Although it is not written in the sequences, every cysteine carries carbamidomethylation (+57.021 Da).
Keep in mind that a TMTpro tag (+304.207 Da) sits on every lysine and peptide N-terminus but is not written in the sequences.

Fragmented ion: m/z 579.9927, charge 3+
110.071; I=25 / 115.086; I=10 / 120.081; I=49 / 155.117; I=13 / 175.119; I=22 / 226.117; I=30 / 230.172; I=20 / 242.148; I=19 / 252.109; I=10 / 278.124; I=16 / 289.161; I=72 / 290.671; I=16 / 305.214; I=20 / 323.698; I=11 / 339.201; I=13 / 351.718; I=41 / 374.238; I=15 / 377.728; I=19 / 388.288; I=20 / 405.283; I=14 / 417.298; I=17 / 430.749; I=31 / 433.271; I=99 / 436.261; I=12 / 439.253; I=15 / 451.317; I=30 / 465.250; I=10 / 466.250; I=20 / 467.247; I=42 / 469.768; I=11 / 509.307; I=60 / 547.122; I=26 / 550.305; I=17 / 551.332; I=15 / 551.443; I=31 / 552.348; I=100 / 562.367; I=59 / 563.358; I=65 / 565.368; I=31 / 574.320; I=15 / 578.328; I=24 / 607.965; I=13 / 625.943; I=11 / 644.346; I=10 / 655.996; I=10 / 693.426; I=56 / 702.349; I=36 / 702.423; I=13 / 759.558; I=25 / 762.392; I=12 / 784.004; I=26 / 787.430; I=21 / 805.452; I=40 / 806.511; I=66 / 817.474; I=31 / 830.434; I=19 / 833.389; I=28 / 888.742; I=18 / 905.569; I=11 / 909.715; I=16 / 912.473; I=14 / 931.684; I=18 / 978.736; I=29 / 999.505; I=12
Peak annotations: [(120.08, "imm. F"), (175.12, "y1"), (289.16, "y2"), (305.21, "tag ion"), (405.28, "a1"), (433.27, "b1"), (552.35, "a2"), (574.32, "parent-NH3+++"), (644.35, "y11-H2O++"), (693.43, "b3"), (702.35, "y6"), (806.51, "b4"), (833.39, "y7"), (905.57, "b5")]
First choice: QFILVMNALDNR (very high)
PTMs: only the fixed ones; Share of listed intensity explained: 35%; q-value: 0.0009; Source protein: SUMO-activating enzyme subunit 2 (UBA2, Q9UBT2)

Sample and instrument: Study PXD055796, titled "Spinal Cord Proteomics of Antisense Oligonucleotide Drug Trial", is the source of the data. The sample is from Homo sapiens. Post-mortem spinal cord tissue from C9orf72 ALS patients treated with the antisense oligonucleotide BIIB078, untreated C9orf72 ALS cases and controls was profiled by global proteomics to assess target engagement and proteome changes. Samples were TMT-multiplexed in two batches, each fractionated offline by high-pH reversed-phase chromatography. Sample conditions: run type: fraction series; material: spinal cord tissue; extract: high-pH reversed-phase peptide fraction; fraction: 25. The peptides come from proteins digested with trypsin. These are HCD spectra acquired on Orbitrap Astral.